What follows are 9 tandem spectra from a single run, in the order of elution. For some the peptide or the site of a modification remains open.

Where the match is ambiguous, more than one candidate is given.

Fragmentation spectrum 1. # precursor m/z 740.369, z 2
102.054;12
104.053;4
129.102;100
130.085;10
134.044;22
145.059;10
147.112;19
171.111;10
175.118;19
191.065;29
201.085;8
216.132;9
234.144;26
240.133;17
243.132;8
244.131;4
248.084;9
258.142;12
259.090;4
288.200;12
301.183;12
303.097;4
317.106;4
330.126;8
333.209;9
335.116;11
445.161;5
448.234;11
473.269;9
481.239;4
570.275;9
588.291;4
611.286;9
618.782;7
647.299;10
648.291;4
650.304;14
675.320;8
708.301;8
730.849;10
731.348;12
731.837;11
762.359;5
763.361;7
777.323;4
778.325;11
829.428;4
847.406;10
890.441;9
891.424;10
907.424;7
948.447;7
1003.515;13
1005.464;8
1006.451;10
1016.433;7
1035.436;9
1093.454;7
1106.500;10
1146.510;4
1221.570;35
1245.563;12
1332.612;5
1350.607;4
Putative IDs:
- KESKDQLSDDVSK picked at isotope +1 0.99
Formula: C60H103N17O26
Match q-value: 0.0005
Measured neutral mass: 1478.723 Da (M+1 peak)
Peaks accounted for:
mz,ion
102.054,E immonium
129.102,y1-H2O
130.085,y1-NH3
147.112,y1
216.132,y2-H2O
234.144,y2
240.133,b2-H2O
258.142,b2
330.126,int(DDV)
333.209,y3
448.234,y4
473.269,b4
570.275,b5-H2O
588.291,b5
611.286,y11(2+)
650.304,y6
730.849,precursor-H2O(2+)
731.348,precursor-NH3(2+)
763.361,y7
829.428,b7
891.424,y8
1006.451,y9
1146.510,b10
1221.570,y11
1245.563,b11
1332.612,b12
1350.607,y12

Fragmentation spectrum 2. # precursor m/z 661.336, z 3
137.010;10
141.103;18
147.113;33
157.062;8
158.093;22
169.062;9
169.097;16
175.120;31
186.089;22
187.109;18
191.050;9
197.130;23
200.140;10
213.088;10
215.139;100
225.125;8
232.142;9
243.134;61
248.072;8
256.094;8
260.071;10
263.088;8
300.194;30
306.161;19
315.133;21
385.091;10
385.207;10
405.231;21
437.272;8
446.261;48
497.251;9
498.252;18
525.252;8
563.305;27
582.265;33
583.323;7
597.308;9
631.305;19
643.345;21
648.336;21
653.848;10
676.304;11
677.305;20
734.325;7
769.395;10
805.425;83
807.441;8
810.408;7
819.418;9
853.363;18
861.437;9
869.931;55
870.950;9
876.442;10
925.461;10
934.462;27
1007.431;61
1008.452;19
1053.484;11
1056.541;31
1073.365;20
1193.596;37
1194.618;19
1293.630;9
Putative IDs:
- IETTTEIHSEKEHPTTK picked at isotope +1 0.99
Formula: C84H137N23O32
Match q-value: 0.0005
Measured neutral mass: 1980.986 Da (M+1 peak)
Peaks accounted for:
mz,ion
147.113,y1
215.139,a2
225.125,b2-H2O
243.134,b2
446.261,y4
583.323,y5
597.308,y10(2+)
653.848,y11(2+)
810.408,y14-H2O(2+)
819.418,y14(2+)
861.437,y15-NH3(2+)
869.931,y15(2+)
925.461,b8
934.462,y16(2+)
1056.541,y9
1193.596,y10

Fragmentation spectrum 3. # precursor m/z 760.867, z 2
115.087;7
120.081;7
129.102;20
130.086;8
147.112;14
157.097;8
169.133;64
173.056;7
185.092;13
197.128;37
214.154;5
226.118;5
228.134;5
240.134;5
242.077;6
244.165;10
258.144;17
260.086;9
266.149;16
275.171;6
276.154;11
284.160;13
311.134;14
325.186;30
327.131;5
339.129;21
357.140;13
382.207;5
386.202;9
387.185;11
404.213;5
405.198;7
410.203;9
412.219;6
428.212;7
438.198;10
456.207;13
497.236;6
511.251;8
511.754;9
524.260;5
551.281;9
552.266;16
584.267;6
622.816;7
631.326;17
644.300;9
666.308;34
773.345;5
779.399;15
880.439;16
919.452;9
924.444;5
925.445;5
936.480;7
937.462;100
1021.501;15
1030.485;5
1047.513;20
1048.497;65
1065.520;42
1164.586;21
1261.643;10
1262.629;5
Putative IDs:
- GDSPVQGTIN[Deamidated]FEQK 0.70
- GDSPVQGTINFEQ[Deamidated]K 0.25
Positional isomers that this scan does not fully resolve.
Measured neutral mass: 1519.719 Da
Peaks accounted for, taking the likeliest candidate:
mz,ion
120.081,F immonium
129.102,y1-H2O
130.086,y1-NH3
147.112,y1
157.097,int(SP-CO)
169.133,int(PV-CO)
173.056,b2
185.092,int(SP)
197.128,int(PV)
228.134,int(VQ)
242.077,b3-H2O
258.144,y2-NH3
260.086,b3
266.149,int(SPV-H2O)
275.171,y2
284.160,int(SPV)
325.186,int(PVQ)
339.129,b4-H2O
357.140,b4
382.207,int(PVQG)
386.202,y3-H2O
387.185,y3-NH3
404.213,y3
412.219,int(SPVQ)
428.212,a5
438.198,b5-H2O
456.207,b5
524.260,y9-H2O(2+)
551.281,y4
584.267,b6
622.816,y11-NH3(2+)
631.326,y11(2+)
666.308,y5
779.399,y6
880.439,y7
919.452,y8-H2O
937.462,y8
1047.513,y9-H2O
1048.497,y9-NH3
1065.520,y9
1164.586,y10
1261.643,y11

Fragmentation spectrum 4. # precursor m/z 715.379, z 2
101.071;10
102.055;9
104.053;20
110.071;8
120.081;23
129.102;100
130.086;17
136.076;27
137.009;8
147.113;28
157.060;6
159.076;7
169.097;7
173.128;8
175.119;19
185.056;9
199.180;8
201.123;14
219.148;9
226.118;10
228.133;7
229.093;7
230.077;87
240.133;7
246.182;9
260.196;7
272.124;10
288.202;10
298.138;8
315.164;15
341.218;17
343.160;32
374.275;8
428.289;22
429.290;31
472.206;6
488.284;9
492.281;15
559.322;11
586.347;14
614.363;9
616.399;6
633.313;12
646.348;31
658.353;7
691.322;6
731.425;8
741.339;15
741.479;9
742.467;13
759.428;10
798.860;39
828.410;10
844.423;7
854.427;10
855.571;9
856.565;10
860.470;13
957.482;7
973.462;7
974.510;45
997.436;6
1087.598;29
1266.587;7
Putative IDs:
- NN[Deamidated]LLNEDLEKVK 0.80
- N[Deamidated]NLLNEDLEKVK 0.20
Positional isomers that this scan does not fully resolve.
Measured neutral mass: 1428.743 Da
Peaks accounted for, taking the likeliest candidate:
mz,ion
102.055,E immonium
129.102,y1-H2O
130.086,y1-NH3
147.113,y1
230.077,b2
246.182,y2
315.164,a3
341.218,int(LLN)
343.160,b3
374.275,y3
472.206,int(LNED)
616.399,y5
658.353,y11(2+)
731.425,y6
860.470,y7
957.482,y8-NH3
974.510,y8
1087.598,y9

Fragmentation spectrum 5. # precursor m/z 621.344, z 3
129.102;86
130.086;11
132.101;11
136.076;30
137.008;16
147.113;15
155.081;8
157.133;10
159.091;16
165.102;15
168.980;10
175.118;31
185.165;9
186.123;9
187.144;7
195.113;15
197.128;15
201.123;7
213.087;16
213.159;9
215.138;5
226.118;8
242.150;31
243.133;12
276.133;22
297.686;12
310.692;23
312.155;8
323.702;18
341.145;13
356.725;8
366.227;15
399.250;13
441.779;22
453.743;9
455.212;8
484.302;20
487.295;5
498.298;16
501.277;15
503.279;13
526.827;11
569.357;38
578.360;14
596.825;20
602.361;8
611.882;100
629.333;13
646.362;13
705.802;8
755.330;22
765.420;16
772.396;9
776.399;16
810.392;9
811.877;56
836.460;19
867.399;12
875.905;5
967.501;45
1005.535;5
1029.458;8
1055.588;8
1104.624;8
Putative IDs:
- KKFTPNPSAIFQASAPR picked at isotope +2 0.90
Formula: C85H134N24O23
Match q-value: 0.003
Measured neutral mass: 1861.010 Da (M+2 peak)
Peaks accounted for:
mz,ion
129.102,b2(2+)
175.118,y1
487.295,b4-H2O
501.277,y5
602.361,b5
629.333,y6
776.399,y7

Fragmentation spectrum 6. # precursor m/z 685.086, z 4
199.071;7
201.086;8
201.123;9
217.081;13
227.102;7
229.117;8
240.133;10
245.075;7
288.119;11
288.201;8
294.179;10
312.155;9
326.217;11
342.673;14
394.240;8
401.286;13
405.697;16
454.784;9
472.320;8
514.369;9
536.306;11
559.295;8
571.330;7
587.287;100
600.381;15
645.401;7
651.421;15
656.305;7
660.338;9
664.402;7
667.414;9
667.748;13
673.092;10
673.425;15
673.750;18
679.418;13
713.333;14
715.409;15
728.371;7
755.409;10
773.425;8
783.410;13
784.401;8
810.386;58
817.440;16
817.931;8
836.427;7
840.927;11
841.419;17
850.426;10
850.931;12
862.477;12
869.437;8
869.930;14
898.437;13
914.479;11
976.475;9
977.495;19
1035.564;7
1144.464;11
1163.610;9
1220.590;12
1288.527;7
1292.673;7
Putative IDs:
- RQTSGGPVDTGPEYQ[Deamidated]QELEKELFK 0.75
- RQTSGGPVDTGPEYQQ[Deamidated]ELEKELFK 0.25
Positional isomers that this scan does not fully resolve.
Measured neutral mass: 2736.315 Da
Peaks accounted for, taking the likeliest candidate:
mz,ion
294.179,y2
312.155,int(PVD)
342.673,b7(2+)
536.306,y4
559.295,a6
587.287,b6
664.402,y5
728.371,y11(2+)
783.410,b8
841.419,y13(2+)
869.930,y14(2+)
898.437,b9
1035.564,y8
1292.673,y10

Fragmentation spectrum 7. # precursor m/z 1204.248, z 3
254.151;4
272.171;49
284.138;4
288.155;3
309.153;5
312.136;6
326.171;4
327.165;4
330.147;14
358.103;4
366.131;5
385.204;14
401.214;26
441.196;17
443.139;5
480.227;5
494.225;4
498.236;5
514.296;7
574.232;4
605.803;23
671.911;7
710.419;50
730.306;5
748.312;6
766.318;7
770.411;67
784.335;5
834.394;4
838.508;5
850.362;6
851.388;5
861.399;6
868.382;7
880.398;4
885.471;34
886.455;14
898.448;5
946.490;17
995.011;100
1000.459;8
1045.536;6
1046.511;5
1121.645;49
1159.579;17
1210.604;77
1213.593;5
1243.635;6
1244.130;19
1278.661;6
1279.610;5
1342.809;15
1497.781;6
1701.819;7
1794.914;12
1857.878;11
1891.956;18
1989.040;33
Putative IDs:
- ALSYDDTLEDPAPMTPPPSDMGSVPWKPVIPER picked at isotope +2 0.90
Formula: C161H246N38O52S2
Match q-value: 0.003
Measured neutral mass: 3609.722 Da (M+2 peak)
Peaks accounted for:
mz,ion
254.151,b3-H2O
284.138,int(PW)
312.136,int(PMT-H2O)
330.147,int(PMT)
366.131,int(SYD)
401.214,y3
494.225,int(PPPSD)
498.236,int(PAPMT)
514.296,y4
710.419,y6
748.312,b7-H2O
766.318,b7
838.508,y7
861.399,b8-H2O
946.490,y17(2+)
995.011,y18(2+)
1045.536,y19(2+)
1121.645,y9
1159.579,y21(2+)
1243.635,y23(2+)
1244.130,y23(2+)+i
1794.914,y16
1891.956,y17
1989.040,y18

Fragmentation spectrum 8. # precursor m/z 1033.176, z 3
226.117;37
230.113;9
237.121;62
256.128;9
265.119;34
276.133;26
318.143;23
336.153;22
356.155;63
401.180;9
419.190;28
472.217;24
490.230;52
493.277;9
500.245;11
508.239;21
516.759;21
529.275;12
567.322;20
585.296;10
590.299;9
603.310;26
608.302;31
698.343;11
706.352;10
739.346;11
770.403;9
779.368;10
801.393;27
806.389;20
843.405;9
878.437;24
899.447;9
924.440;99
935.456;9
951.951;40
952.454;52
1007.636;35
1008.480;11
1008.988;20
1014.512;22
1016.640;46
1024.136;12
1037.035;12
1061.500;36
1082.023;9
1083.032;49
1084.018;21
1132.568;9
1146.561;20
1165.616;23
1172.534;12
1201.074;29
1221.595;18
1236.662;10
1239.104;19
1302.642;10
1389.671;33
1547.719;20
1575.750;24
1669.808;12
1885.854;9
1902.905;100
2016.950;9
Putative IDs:
- TYATALGQGAFLPTEWSLQHPETQIHAE picked at isotope +1 0.95
Formula: C140H206N36O44
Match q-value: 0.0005
Measured neutral mass: 3096.506 Da (M+1 peak)
Peaks accounted for:
mz,ion
226.117,y4-H2O(2+)
230.113,int(TQ)
237.121,a2
265.119,b2
276.133,int(GAF)
318.143,b3-H2O
336.153,b3
356.155,y3
419.190,b4-H2O
490.230,b5-H2O
508.239,b5
603.310,b6-H2O
698.343,y6
706.352,int(PETQIH)
779.368,y13-H2O(2+)
924.440,y8
951.951,y16(2+)
952.454,y16(2+)+i
1008.480,y17(2+)
1008.988,y17(2+)+i
1061.500,y9
1082.023,y18(2+)
1172.534,y10-NH3
1201.074,y21-H2O(2+)
1302.642,y11
1389.671,y12
1575.750,y13
1885.854,y16-NH3
1902.905,y16

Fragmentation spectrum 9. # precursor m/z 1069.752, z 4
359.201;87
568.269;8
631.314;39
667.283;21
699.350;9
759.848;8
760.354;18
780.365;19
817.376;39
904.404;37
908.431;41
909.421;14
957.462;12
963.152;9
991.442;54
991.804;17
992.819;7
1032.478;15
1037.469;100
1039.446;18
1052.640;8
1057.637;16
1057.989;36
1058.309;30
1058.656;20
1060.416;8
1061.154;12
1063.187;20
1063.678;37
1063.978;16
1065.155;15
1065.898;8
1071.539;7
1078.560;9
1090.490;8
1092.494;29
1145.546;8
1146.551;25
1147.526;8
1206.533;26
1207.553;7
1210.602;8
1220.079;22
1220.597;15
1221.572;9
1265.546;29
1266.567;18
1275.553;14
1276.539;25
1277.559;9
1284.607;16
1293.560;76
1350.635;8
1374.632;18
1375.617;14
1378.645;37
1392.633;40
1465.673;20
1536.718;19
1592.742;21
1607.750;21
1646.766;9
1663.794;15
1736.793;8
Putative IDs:
- RMYTDIQEPMLSAAQEQFGGNPFASLVSNTSSGEGSQPSR picked at isotope +1 0.90
- RMYTDIQEPMLSAAQEQFGGN[Deamidated]PFASLVSNTSSGEGSQPSR 0.05
Either deamidation, or the instrument picked a heavier isotope.
Formula: C180H280N52O65S2
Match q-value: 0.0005
Measured neutral mass: 4274.979 Da (M+1 peak)
Peaks accounted for, taking the likeliest candidate:
mz,ion
359.201,y3
631.314,y6
667.283,b5
759.848,b13-H2O(2+)
760.354,y7
780.365,b6
817.376,y8
904.404,y9
908.431,b7
991.442,y10
1037.469,b8
1090.490,b19-NH3(2+)
1092.494,y11
1206.533,y12
1265.546,b10
1275.553,y13-H2O
1276.539,y13-NH3
1293.560,y13
1374.632,y14-H2O
1375.617,y14-NH3
1378.645,b11
1392.633,y14
1465.673,b12
1536.718,b13
1592.742,y16
1607.750,b14
1646.766,y17-NH3
1663.794,y17

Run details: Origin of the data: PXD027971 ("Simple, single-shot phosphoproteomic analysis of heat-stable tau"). Organisms in this study: Macaca mulatta and Rattus norvegicus. The sample: material: dorsolateral prefrontal cortex; time: 25.3 years of age; age group: aged; extract: heat-stable fraction, total lysate (unenriched). The digestion used trypsin. For these measurements the instrument was Q Exactive.